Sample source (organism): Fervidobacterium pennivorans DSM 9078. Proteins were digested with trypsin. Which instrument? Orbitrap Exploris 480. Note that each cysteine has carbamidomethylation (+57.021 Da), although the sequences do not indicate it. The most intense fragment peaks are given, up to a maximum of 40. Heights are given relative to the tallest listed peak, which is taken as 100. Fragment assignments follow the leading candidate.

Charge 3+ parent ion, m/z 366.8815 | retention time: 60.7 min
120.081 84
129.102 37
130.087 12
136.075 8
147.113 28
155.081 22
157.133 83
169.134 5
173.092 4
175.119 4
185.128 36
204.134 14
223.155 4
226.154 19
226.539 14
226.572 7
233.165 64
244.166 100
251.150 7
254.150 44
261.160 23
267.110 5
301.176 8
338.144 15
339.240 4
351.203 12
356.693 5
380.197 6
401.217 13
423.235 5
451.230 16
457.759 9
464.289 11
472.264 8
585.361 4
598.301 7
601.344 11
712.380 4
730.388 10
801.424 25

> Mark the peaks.
147.11 is y(1); 204.13 is y(2); 351.20 is y(3); 464.29 is y(4); 601.34 is y(5); 301.18 is y(5)++; 730.39 is y(6); 801.42 is y(7); 401.22 is y(7)++; 457.76 is y(8)++; 185.13 is b(2); 129.10 is y(1)-H2O; 130.09 is y(1)-NH3; 712.38 is y(6)-H2O; 356.69 is y(6)-H2O++; 157.13 is a(2); 223.16 is HL-CO internal; 233.17 is LF-CO internal; 251.15 is HL internal; 261.16 is LF internal; 267.11 is EH internal; 338.14 is AEH internal; 451.23 is LAEH internal; 120.08 is imm. F

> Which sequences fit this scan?
LALAEHLFGK
Estimated confidence: near certain, 99%
Alternatives: none

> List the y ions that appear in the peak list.
y1, y2, y3, y4, y5, y6, y7 and y8.

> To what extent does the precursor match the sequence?
That is an error of -0.6 ppm, since the calculated m/z is 366.8817.